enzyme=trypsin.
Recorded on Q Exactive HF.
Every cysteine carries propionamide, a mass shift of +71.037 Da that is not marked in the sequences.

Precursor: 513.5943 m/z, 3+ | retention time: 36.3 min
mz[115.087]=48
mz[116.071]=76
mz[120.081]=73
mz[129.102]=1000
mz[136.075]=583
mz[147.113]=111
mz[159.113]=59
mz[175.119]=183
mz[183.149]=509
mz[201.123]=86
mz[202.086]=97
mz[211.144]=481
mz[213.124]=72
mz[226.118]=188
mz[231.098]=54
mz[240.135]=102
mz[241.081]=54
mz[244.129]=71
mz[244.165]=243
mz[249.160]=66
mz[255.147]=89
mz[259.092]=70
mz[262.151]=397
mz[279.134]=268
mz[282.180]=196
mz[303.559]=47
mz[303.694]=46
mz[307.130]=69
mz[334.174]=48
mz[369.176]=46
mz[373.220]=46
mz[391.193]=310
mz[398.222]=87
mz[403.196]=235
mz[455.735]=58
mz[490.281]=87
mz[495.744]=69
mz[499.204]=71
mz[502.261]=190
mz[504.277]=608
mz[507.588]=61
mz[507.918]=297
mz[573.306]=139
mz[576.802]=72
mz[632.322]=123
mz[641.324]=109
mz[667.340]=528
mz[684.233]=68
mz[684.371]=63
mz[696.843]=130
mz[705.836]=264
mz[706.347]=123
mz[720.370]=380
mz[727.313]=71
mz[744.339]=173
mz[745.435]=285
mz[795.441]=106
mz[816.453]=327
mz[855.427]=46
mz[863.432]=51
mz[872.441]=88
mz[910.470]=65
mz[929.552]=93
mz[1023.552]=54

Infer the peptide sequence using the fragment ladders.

Charge 3+ and m/z 513.5943 put the neutral mass of the precursor at 1537.761 Da.

For the y series, read from the C-terminus and start from water plus a proton (19.018):
y1 175.119: +156.101 = R
y2 262.151: +87.032 = S
y3 391.193: +129.042 = E
y4 504.277: +113.084 = L/I
y5 667.340: +163.063 = Y
y6 795.441: +128.101 = K
y7 910.470: +115.029 = D
y8 1023.552: +113.082 = L/I
Subtracting the last y ion from MH+: 515.22 = an unread stretch

With a proton (1.007) as the starting point, the b ladder from the N-terminus reads:
b(n) 744.339: +743.332 = an unread stretch
b(n) 872.441: +128.102 = K

That gives [515.22]LDKYLESR; these steps do not settle the rest. Read L as L or I.

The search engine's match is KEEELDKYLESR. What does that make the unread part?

KEEE weighs 515.223, for the gap of 515.22.
The whole peptide comes to 1537.762 Da, against 1537.761 measured.

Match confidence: firm
What each peak is: 136.075 [immonium Y]; 175.119 [y1]; 231.098 [internal EE-CO]; 240.135 [b2-H2O]; 241.081 [internal EE-H2O]; 244.129 [y4-NH3(2+)]; 259.092 [internal EE]; 262.151 [y2]; 334.174 [y5(2+)]; 369.176 [b3-H2O]; 391.193 [y3]; 398.222 [y6(2+)]; 455.735 [y7(2+)]; 499.204 [b4-NH3]; 504.277 [y4]; 507.588 [precursor-H2O(3+)]; 507.918 [precursor-NH3(3+)]; 576.802 [y9(2+)]; 632.322 [y10-H2O(2+)]; 641.324 [y10(2+)]; 667.340 [y5]; 696.843 [y11-H2O(2+)]; 705.836 [y11(2+)]; 727.313 [b6-NH3]; 744.339 [b6]; 795.441 [y6]; 872.441 [b7]; 910.470 [y7]; 1023.552 [y8]